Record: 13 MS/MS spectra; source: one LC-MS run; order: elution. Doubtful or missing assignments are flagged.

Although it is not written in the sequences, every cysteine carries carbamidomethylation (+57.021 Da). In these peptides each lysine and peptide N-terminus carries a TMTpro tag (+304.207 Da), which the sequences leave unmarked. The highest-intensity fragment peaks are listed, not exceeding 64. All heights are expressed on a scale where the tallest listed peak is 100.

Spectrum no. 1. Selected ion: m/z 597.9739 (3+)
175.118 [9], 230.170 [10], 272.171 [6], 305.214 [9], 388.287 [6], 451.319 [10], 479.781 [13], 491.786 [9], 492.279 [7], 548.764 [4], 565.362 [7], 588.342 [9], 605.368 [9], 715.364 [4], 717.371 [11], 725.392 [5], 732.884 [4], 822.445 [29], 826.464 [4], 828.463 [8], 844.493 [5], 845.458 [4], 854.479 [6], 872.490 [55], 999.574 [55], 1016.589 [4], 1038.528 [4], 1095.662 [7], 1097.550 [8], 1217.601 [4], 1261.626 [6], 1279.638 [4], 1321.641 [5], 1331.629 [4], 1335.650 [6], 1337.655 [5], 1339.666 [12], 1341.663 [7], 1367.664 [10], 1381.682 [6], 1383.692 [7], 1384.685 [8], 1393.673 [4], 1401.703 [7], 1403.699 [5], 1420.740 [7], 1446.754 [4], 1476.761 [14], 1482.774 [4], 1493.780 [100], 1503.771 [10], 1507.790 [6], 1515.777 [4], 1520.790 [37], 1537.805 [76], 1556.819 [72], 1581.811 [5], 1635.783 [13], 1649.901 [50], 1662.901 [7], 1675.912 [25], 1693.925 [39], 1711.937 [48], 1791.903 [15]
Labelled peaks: 305.214 [intact tag], 451.319 [y1], 565.362 [y2], 588.342 [b3-17], 605.368 [b3], 725.392 [y3], 822.445 [y4], 872.490 [b6-98], 1791.903 [parent]
Plausible peptides:
  GSRPTS(+79.97)PCNK - 0.80
  GSRPT(+79.97)SPCNK - 0.10
Too few site-determining ions to place the modification firmly.
From protein: Nuclear factor of activated T-cells, cytoplasmic 1 (Nfatc1, O88942)

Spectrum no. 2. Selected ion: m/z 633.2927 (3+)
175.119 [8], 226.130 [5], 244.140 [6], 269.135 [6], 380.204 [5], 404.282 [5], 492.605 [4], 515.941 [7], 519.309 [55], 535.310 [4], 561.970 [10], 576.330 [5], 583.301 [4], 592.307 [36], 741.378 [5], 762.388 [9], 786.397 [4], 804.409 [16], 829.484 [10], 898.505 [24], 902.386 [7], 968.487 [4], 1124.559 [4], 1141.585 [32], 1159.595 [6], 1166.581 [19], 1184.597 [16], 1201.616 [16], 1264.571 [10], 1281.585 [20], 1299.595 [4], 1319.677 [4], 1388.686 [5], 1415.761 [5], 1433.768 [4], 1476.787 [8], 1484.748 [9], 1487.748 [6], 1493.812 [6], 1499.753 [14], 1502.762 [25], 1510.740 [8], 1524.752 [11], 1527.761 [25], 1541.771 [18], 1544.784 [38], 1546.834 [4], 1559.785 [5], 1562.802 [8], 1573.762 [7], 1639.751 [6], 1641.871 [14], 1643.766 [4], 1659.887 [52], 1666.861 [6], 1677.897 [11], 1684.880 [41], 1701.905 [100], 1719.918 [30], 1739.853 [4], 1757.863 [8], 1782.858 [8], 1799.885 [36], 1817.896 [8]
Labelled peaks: 175.119 [y1], 244.140 [y2-98], 404.282 [b1], 519.309 [b2], 576.330 [b3], 804.409 [y7-98], 829.484 [b5], 898.505 [b6-98], 902.386 [y7], 1281.585 [y11-98]
Plausible peptides:
  VDGPRS(+79.97)PSYGRS(+79.97)R - 0.80
  VDGPRS(+79.97)PS(+79.97)YGRSR - 0.15
Too few site-determining ions to place the modification firmly.
From protein: Serine/arginine-rich splicing factor 1 (Srsf1, Q6PDM2)

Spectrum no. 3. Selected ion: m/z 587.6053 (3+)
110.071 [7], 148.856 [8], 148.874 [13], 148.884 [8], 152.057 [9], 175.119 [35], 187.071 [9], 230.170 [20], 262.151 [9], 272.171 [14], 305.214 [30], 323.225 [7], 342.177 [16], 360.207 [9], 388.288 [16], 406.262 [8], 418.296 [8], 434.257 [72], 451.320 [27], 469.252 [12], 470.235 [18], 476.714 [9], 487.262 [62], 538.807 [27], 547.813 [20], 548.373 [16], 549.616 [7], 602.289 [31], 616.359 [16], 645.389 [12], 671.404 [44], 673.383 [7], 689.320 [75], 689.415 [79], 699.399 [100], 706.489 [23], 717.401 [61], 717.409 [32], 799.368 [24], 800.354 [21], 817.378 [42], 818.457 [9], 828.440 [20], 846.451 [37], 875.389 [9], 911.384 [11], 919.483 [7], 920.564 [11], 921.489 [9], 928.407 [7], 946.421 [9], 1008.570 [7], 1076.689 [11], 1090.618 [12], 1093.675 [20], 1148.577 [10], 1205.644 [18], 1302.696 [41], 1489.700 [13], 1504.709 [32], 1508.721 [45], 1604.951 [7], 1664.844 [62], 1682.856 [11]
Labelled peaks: 175.119 [y1], 262.151 [y2], 305.214 [intact tag], 342.177 [y3-17], 406.262 [a1], 434.257 [b1], 469.252 [y4-18], 470.235 [y4-17], 487.262 [y4], 602.289 [y5], 616.359 [b3-98], 689.320 [y6], 717.409 [b4-98], 799.368 [y7-18], 800.354 [y7-17], 817.378 [y7], 846.451 [b5-98], 928.407 [y8-18], 946.421 [y8]
Plausible peptides:
  ELS(+79.97)TEQSDQPSR - 0.85
  ELST(+79.97)EQSDQPSR - 0.10
Too few site-determining ions to place the modification firmly.
Elemental formula: C62[13C]7H115N18[15N]2O31P | Calculated mass: 1759.7950 Da | Intensity explained: 38% | Bond coverage: 8 of 11 | From protein: G patch domain-containing protein 4 (Gpatch4, Q3TFK5)

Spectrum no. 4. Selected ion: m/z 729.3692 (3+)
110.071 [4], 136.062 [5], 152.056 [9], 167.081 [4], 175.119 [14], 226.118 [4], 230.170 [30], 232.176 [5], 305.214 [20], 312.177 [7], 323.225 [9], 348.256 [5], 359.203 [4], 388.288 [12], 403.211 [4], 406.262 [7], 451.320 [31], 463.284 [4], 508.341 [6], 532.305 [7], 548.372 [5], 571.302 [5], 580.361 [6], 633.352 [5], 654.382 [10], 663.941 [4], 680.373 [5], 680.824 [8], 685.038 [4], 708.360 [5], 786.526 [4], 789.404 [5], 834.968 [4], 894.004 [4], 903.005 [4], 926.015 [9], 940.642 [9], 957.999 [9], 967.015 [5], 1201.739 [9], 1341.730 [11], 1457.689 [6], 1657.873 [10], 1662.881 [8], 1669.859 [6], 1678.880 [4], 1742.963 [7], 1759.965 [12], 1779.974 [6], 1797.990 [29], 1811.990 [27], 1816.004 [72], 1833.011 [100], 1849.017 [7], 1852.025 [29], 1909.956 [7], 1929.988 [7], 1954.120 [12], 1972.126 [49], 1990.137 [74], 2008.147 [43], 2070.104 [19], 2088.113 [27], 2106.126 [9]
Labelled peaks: 305.214 [intact tag], 406.262 [b1], 451.320 [y1], 463.284 [b2], 532.305 [b3-98], 633.352 [b4-98], 940.642 [y3], 1201.739 [y6]
Plausible peptides:
  TGS(+79.97)TSS(+79.97)SSSGKK - 0.35
  TGS(+79.97)TS(+79.97)SSSSGKK - 0.25
  TGST(+79.97)SS(+79.97)SSSGKK - 0.05
  TGSTS(+79.97)S(+79.97)SSSGKK - 0.05
Too few site-determining ions to place the modification firmly.

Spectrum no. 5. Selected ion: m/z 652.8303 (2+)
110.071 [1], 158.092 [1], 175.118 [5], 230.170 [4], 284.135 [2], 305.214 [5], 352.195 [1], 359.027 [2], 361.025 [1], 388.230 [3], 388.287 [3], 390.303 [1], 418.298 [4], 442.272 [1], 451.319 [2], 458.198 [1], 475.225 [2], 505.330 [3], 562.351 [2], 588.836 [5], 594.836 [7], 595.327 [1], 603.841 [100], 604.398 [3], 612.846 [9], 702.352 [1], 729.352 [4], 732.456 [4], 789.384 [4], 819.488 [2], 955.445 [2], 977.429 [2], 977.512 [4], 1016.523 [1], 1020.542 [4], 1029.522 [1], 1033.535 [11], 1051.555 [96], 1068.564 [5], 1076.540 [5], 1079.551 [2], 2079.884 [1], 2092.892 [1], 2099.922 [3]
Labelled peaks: 158.092 [y1-17], 175.118 [y1], 305.214 [intact tag], 390.303 [a1], 418.298 [b1], 475.225 [y5-98], 505.330 [b2], 603.841 [parent-98(2+)], 604.398 [b3], 702.352 [y7-98], 732.456 [b4], 789.384 [y8-98], 819.488 [b5]
Plausible peptides:
  LSVQSS(+79.97)GSR - 0.50
  LSVQSSGS(+79.97)R - 0.45
Too few site-determining ions to place the modification firmly.
From protein: Exocyst complex component 1 (Exoc1, Q8R3S6)

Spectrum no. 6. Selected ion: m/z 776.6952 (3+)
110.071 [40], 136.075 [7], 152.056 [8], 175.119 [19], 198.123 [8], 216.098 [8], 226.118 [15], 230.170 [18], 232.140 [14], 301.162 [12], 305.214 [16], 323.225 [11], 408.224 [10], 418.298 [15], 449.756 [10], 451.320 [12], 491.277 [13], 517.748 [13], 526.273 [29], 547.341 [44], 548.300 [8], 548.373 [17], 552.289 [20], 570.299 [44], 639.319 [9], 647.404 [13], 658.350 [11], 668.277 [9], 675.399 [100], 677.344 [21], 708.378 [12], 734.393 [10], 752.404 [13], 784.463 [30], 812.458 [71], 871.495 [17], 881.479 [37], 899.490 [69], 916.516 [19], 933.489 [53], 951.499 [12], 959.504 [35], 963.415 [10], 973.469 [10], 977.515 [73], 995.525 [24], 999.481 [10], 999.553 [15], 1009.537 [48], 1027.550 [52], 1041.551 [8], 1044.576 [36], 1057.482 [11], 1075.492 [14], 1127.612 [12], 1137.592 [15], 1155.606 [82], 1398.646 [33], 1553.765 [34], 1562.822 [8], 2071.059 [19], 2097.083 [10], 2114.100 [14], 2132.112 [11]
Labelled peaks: 110.071 [imm H], 175.119 [y1], 198.123 [QP-28 internal], 216.098 [SQ internal], 226.118 [QP internal], 232.140 [y2], 301.162 [y3-98], 305.214 [intact tag], 418.298 [b1], 547.341 [b2], 570.299 [y6-98], 647.404 [a3], 668.277 [y6], 675.399 [b3], 784.463 [a4], 812.458 [b4], 871.495 [a5], 881.479 [b5-18], 899.490 [b5], 999.553 [a6], 1009.537 [b6-18], 1027.550 [b6], 1075.492 [y10-98], 1127.612 [a7], 1137.592 [b7-18], 1155.606 [b7], 1562.822 [b11-98]
Plausible peptides:
  LEQHSQQPQLS(+79.97)PATS(+79.97)GR - 0.90
  LEQHSQQPQLS(+79.97)PAT(+79.97)SGR - 0.05
Too few site-determining ions to place the modification firmly.
Elemental formula: C85[13C]7H153N27[15N]2O37P2 | Calculated mass: 2327.0633 Da | Intensity explained: 55% | Bond coverage: 10 of 16 | From protein: Torsin-1A-interacting protein 1 (Tor1aip1, Q921T2)

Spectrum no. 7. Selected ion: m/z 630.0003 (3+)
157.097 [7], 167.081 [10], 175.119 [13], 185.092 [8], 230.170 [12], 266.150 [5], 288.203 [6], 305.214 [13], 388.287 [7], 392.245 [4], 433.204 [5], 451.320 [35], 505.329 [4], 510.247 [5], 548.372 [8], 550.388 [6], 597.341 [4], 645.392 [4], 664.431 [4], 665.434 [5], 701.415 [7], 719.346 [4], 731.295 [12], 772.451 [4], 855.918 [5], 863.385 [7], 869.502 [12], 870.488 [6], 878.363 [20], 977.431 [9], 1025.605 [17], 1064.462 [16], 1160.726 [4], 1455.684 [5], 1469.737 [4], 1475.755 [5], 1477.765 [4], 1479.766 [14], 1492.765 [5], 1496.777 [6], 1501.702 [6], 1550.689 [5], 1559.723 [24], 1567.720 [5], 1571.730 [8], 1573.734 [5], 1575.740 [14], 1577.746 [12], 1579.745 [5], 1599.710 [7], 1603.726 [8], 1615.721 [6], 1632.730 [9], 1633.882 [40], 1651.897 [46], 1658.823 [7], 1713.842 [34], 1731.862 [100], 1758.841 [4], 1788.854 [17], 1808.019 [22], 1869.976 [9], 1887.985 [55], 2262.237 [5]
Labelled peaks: 305.214 [intact tag], 392.245 [b1], 451.320 [y1], 505.329 [b2], 510.247 [b5(2+)], 597.341 [parent-98(3+)], 701.415 [y3], 719.346 [b9(2+)], 772.451 [y4], 863.385 [b4], 869.502 [y5], 1025.605 [y6], 1887.985 [parent]
Plausible peptides:
  SLY(+79.97)DRPASYK - 0.90
Elemental formula: C70[13C]14H133N16[15N]4O26P | Calculated mass: 1886.9789 Da | Intensity explained: 22% | Bond coverage: 7 of 9 | From protein: Platelet-derived growth factor receptor alpha (Pdgfra, P26618)

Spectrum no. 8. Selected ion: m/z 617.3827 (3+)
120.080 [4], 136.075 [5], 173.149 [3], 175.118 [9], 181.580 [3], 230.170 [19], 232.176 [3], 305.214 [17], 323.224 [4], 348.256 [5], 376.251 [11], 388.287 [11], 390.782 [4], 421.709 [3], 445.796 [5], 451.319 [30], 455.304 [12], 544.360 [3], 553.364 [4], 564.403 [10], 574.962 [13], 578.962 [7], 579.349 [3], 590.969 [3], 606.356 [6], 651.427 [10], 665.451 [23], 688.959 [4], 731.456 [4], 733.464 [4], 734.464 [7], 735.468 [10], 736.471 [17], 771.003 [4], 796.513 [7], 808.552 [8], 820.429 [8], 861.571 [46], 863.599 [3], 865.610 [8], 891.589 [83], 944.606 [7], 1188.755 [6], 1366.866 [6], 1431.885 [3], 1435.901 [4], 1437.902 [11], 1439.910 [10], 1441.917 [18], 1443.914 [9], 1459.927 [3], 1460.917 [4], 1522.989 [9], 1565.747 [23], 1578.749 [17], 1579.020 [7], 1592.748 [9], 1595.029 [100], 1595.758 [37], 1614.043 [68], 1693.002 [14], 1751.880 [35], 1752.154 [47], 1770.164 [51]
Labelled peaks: 305.214 [intact tag], 348.256 [a1], 376.251 [b1], 451.319 [y1], 544.360 [b5-98(2+)], 564.403 [y2], 651.427 [b7-98(2+)], 665.451 [y3], 688.959 [y7-98(2+)], 808.552 [b2], 861.571 [y5], 891.589 [b3-98], 944.606 [y6-98], 1188.755 [b6-98]
Plausible peptides:
  AKT(+79.97)PVTLK - 0.99
Elemental formula: C63[13C]21H148N13[15N]6O23P | Calculated mass: 1849.1260 Da | Intensity explained: 28% | Bond coverage: 6 of 7 | From protein: Lamina-associated polypeptide 2, isoforms beta/delta/epsilon/gamma (Tmpo, Q61029)

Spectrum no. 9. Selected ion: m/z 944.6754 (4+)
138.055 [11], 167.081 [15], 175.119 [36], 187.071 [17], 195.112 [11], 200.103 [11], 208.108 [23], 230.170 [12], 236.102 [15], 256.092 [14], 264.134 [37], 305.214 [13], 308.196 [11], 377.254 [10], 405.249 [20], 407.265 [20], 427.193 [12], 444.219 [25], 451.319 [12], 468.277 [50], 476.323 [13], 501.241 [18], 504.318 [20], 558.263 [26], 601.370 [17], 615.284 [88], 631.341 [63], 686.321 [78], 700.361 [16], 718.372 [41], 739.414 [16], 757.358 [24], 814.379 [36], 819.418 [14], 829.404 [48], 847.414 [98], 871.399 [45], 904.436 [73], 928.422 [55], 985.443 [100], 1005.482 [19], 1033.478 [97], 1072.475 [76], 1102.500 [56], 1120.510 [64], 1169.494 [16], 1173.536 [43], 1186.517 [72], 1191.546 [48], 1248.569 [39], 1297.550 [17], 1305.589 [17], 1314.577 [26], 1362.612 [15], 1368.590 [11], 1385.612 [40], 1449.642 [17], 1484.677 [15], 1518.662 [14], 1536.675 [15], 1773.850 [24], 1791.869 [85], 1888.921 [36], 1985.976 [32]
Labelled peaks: 175.119 [y1], 187.071 [EG internal], 195.112 [PP internal], 200.103 [AQ internal], 305.214 [intact tag], 308.196 [PPL internal], 405.249 [PPPL internal], 407.265 [PPLV internal], 427.193 [y4-17], 444.219 [y4], 468.277 [b1], 501.241 [y5], 504.318 [PPPLV internal], 558.263 [y6], 601.370 [PPPPLV internal], 615.284 [y7], 631.341 [b2], 686.321 [y8], 700.361 [b3-18], 718.372 [b3], 757.358 [y9], 814.379 [y10], 819.418 [a4], 829.404 [b4-18], 847.414 [b4], 871.399 [y11], 904.436 [b5], 928.422 [y12], 985.443 [y13], 1005.482 [a6], 1033.478 [b6], 1072.475 [y14], 1102.500 [b7-18], 1120.510 [b7], 1169.494 [y15-17], 1173.536 [b8-18], 1186.517 [y15], 1191.546 [b8], 1248.569 [b9], 1297.550 [y16-17], 1305.589 [b10], 1314.577 [y16], 1362.612 [b11], 1368.590 [y17-17], 1385.612 [y17], 1449.642 [b12], 1484.677 [y18], 1518.662 [b13-18], 1536.675 [b13], 1773.850 [y21-18], 1791.869 [y21], 1888.921 [y22], 1985.976 [y23]
Plausible peptides:
  YYSEGESAGGGSSSS(+79.97)PPPPLVAQNSGGGGAAGGGPGDR - 0.85
  YYSEGESAGGGSSS(+79.97)SPPPPLVAQNSGGGGAAGGGPGDR - 0.10
Too few site-determining ions to place the modification firmly.
Elemental formula: C148[13C]7H237N44[15N]2O62P | Calculated mass: 3774.6720 Da | Intensity explained: 92% | Bond coverage: 32 of 37 | From protein: DDHD domain containing 1 (Ddhd1, F8WIJ5)

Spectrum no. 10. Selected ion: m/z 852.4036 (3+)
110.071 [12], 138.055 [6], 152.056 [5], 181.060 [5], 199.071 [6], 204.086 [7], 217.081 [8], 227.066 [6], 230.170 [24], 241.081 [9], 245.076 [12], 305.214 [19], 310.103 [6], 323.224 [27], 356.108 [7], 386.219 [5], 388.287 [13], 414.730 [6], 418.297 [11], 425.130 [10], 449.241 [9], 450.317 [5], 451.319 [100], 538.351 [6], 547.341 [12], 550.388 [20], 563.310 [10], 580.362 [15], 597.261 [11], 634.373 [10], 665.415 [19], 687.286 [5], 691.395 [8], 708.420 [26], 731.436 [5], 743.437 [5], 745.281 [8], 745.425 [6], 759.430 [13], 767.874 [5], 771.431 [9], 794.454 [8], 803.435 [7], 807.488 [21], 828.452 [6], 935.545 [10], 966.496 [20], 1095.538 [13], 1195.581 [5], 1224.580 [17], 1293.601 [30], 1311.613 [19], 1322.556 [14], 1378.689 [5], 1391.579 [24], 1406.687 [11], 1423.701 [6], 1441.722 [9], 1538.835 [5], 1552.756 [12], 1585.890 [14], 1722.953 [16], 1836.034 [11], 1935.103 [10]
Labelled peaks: 110.071 [imm H], 305.214 [intact tag], 386.219 [b4(2+)], 414.730 [b5(2+)], 418.297 [b1], 449.241 [b6-98(2+)], 451.319 [y1], 547.341 [b2], 580.362 [y2], 597.261 [b8-98(2+)], 634.373 [b3], 691.395 [y3-17], 708.420 [y3], 743.437 [a4], 745.281 [b10-18(2+)], 771.431 [b4], 807.488 [y4], 828.452 [b5], 935.545 [y5], 1322.556 [b9-98]
Plausible peptides:
  LESHGS(+79.97)S(+79.97)EESLQVQEK - 0.98
Elemental formula: C89[13C]14H171N23[15N]4O43P2 | Calculated mass: 2554.1850 Da | Intensity explained: 39% | Bond coverage: 10 of 15 | From protein: Versican core protein (Vcan, Q62059)

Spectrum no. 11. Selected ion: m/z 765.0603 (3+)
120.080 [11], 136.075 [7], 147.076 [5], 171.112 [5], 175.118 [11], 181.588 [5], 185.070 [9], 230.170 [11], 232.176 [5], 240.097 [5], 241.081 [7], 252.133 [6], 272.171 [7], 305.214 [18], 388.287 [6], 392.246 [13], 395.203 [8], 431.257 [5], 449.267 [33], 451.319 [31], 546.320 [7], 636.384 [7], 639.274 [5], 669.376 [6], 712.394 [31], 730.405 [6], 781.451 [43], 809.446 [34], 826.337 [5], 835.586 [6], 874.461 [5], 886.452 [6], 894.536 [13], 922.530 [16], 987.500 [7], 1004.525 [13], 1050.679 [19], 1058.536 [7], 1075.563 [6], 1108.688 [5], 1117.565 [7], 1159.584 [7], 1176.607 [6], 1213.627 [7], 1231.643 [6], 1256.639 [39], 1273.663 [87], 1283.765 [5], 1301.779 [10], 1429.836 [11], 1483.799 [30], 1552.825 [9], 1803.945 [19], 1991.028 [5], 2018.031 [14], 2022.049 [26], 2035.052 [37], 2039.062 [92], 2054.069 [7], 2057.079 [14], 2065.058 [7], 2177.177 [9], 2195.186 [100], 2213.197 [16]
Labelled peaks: 120.080 [imm F], 175.118 [y1], 252.133 [GPP internal], 272.171 [y2], 305.214 [intact tag], 392.246 [b1], 431.257 [b2-18], 449.267 [b2], 546.320 [b3], 669.376 [y6], 712.394 [b5-98], 809.446 [b6-98], 886.452 [y8-17], 922.530 [b7-98], 987.500 [y9-17], 1004.525 [y9], 1058.536 [y10-17], 1075.563 [y10], 1117.565 [b8], 1159.584 [y11-17], 1176.607 [y11], 1256.639 [y12-17], 1273.663 [y12], 1483.799 [y14], 1552.825 [y15-98], 1803.945 [y18-98]
Plausible peptides:
  SGPPS(+79.97)PLPTATSFSGPRPR - 0.99
Elemental formula: C92[13C]7H159N26[15N]2O32P | Calculated mass: 2292.1588 Da | Intensity explained: 43% | Bond coverage: 11 of 18

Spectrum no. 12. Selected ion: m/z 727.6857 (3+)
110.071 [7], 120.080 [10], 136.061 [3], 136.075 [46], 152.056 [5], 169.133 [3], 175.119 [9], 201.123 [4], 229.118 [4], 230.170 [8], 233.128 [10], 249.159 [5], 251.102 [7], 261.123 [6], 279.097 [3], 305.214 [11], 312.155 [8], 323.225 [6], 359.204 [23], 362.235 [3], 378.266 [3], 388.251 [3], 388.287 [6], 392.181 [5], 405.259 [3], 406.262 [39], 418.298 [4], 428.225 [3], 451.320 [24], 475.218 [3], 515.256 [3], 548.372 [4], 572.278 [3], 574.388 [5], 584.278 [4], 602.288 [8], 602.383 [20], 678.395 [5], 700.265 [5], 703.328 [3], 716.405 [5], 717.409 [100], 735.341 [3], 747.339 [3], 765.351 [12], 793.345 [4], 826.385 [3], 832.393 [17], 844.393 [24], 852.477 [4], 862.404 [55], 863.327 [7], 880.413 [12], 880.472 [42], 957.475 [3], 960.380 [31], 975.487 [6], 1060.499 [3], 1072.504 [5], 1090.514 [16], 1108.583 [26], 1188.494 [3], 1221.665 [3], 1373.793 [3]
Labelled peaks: 136.075 [imm Y], 175.119 [y1], 201.123 [ID-28 internal], 229.118 [ID internal], 233.128 [PY-28 internal], 251.102 [YS internal], 261.123 [PY internal], 279.097 [DY internal], 305.214 [intact tag], 312.155 [PVD internal], 359.204 [y3], 378.266 [a1], 392.181 [DYI internal], 406.262 [b1], 428.225 [y4-98], 475.218 [PVDY internal], 515.256 [y5-98], 574.388 [a3], 602.288 [y6-98], 602.383 [b3], 700.265 [y6], 703.328 [PVDYID internal], 717.409 [b4], 765.351 [y7-98], 852.477 [a5], 862.404 [y8-98], 863.327 [y7], 880.472 [b5], 960.380 [y8], 975.487 [y9-98], 1090.514 [y10-98], 1108.583 [b7], 1188.494 [y10], 1221.665 [b8]
Plausible peptides:
  TPVDYIDLPYSSS(+79.97)PSR - 0.90
  TPVDYIDLPYSS(+79.97)SPSR - 0.05
Too few site-determining ions to place the modification firmly.
Elemental formula: C88[13C]7H147N20[15N]2O34P | Calculated mass: 2180.0363 Da | Intensity explained: 74% | Bond coverage: 11 of 15 | From protein: Sorbin and SH3 domain-containing protein 1 (Sorbs1, Q62417)

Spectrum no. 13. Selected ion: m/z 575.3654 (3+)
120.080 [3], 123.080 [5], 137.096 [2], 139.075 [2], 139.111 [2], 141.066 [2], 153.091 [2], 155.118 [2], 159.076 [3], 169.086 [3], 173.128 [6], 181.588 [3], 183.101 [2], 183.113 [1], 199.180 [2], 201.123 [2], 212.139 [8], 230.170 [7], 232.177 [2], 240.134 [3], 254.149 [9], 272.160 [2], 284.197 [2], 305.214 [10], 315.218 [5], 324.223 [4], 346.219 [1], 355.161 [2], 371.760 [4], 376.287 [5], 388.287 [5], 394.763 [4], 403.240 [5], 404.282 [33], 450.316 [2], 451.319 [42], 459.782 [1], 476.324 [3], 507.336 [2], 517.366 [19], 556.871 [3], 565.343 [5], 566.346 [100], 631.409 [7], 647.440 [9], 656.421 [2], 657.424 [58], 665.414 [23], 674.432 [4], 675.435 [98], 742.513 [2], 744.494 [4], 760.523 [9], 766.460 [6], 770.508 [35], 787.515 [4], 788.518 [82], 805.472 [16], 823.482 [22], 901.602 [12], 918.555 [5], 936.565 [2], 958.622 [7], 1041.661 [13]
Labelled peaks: 141.066 [GT-18 internal], 159.076 [GT internal], 173.128 [TV-28 internal], 183.113 [TV-18 internal], 201.123 [TV internal], 254.149 [IGT-18 internal], 272.160 [IGT internal], 284.197 [LLG internal], 305.214 [intact tag], 376.287 [a1], 403.240 [y5-18(2+)], 404.282 [b1], 451.319 [y1], 459.782 [y6-18(2+)], 517.366 [b2], 566.346 [y2], 647.440 [a4], 657.424 [b4-18], 665.414 [y3], 675.435 [b4], 760.523 [a5], 766.460 [y4], 770.508 [b5-18], 788.518 [b5], 805.472 [y5-18], 823.482 [y5], 901.602 [b6], 918.555 [y6-18], 936.565 [y6], 958.622 [b7], 1041.661 [b8-18]
Plausible peptides:
  VIGTLLGTVDK - 0.99
Elemental formula: C66[13C]14H140N14[15N]4O22 | Calculated mass: 1723.0741 Da | Intensity explained: 85% | Bond coverage: 9 of 10 | From protein: Eukaryotic translation initiation factor 3 subunit F (Eif3f, Q9DCH4)

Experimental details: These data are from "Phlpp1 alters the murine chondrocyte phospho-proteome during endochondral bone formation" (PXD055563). The sample material stems from Mus musculus. Experimental condition: material: chondrocytes; extract: phosphopeptide enriched (Fe-NTA); fraction: 11. Digested with trypsin. The data come from Orbitrap Fusion Lumos.